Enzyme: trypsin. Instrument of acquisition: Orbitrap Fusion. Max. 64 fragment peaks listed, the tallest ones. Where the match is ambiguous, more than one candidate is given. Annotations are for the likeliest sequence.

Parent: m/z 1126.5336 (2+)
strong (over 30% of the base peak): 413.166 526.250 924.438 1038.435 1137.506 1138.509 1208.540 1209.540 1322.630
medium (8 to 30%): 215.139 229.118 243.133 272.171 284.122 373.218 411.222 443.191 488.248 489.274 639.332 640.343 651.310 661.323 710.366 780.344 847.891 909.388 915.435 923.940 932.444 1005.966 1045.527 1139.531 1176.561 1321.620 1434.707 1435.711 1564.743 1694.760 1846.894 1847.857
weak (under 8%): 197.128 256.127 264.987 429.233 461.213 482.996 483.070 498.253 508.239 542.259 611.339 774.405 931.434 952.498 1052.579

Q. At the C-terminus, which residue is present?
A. Arginine, R.

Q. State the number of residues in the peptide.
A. 19 amino acid residues.

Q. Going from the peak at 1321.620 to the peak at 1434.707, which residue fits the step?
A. The gap equals 113.087 and corresponds to leucine or isoleucine (L/I), which has a residue mass of 113.084.

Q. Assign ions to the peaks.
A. y2+ +PR at 272.171 | y3+ +T at 373.218 | y4+ +D at 488.248 | y5+ +Y at 651.310 | y6+ +E at 780.344 | y7+ +E at 909.388 | y8+ +E at 1038.435 | y9+ +V at 1137.506 | y10+ +A at 1208.540 | y11+ +I at 1321.620 | y11++ at 661.323 | y12+ +L at 1434.707 | y16+ at 1846.894 | y16++ at 923.940 | b2+ +EL at 243.133 | b8+ at 931.434 | y16-NH3++ at 915.435 | b5-H2O+ at 542.259 | a2+ at 215.139 | int. PGE at 284.122 | int. PGEE at 413.166 | int. PGEEL at 526.250 | int. PGEELI at 639.332 | y9+ M+1 at 1138.509 | y10+ M+1 at 1209.540

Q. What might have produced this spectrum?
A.
1) ELYPGEELIAVEEEYDTPR	99%

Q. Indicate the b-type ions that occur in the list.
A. b2 and b8.

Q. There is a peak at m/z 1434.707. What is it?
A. m/z 1434.707 = y12+; the last 12 residues (LIAVEEEYDTPR), charge 1+.

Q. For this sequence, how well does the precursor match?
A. The deviation from the calculated m/z of 1126.5339 is -0.3 ppm.

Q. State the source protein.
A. Aldehyde oxidase and xanthine dehydrogenase, molybdopterin binding domain protein (CLOSTASPAR_04237, C0D4P2, [Clostridium] asparagiforme), residues 183 to 201.